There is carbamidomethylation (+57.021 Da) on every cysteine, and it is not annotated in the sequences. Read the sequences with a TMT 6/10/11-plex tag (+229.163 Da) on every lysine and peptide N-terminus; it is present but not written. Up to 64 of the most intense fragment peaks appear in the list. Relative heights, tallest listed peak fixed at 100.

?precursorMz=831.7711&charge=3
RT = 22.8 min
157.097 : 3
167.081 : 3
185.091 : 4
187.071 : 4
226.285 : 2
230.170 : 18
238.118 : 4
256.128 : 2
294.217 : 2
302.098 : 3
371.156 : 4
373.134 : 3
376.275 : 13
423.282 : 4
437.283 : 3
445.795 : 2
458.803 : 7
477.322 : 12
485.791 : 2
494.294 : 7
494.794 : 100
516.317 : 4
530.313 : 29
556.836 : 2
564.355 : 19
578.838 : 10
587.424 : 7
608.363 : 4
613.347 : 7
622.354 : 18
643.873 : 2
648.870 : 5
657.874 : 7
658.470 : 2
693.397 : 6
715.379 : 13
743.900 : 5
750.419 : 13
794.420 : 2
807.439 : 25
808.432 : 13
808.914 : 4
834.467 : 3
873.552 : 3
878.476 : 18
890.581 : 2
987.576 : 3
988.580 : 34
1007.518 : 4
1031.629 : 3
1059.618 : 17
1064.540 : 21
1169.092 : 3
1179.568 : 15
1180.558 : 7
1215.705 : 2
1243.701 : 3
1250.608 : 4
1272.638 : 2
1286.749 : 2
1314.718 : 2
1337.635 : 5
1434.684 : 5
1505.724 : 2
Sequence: KAGGTDAPSAN(+0.98)GEAGGESTK (almost certain)
Mods: deamidation on N11; Calculated mass: 2492.2963 Da; Mass error: -1.9 ppm; Bond coverage: 17 of 19; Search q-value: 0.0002; Species: Homo sapiens; Order not fixed by the main ion series: G3-T5
Assignments: 157.097 = PS-CO internal; 167.081 = PS-H2O internal; 185.091 = PS internal; 187.071 = DA internal; 230.170 = intact tag; 238.118 = APS-H2O internal; 256.128 = APS internal; 294.217 = b1^2; 302.098 = N(+0.98)GE internal; 371.156 = DAPS internal; 373.134 = AN(+0.98)GE internal; 376.275 = y1; 437.283 = b5^2; 477.322 = y2; 485.791 = b6-H2O^2; 494.794 = b6^2; 530.313 = b7^2; 564.355 = y3; 578.838 = b8^2; 587.424 = b1; 613.347 = b9-H2O^2; 622.354 = b9^2; 648.870 = b10-H2O^2; 657.874 = b10^2; 658.470 = b2; 693.397 = y4; 715.379 = b11^2; 743.900 = b12^2; 750.419 = y5; 807.439 = y6; 873.552 = b5; 878.476 = y7; 988.580 = b6; 1007.518 = y8; 1031.629 = a7; 1059.618 = b7; 1064.540 = y9; 1179.568 = y10; 1215.705 = a9; 1243.701 = b9; 1250.608 = y11; 1337.635 = y12; 1434.684 = y13; 1505.724 = y14

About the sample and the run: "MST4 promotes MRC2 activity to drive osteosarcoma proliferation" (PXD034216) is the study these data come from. Taxon: Homo sapiens. The sample: strain: SaOS-2; material: osteosarcoma cells; tmt mix: MST4 overexpression and empty vector control, three replicates each. Peptides were produced with trypsin as the protease. Instrument: Orbitrap Fusion (fragmentation by HCD).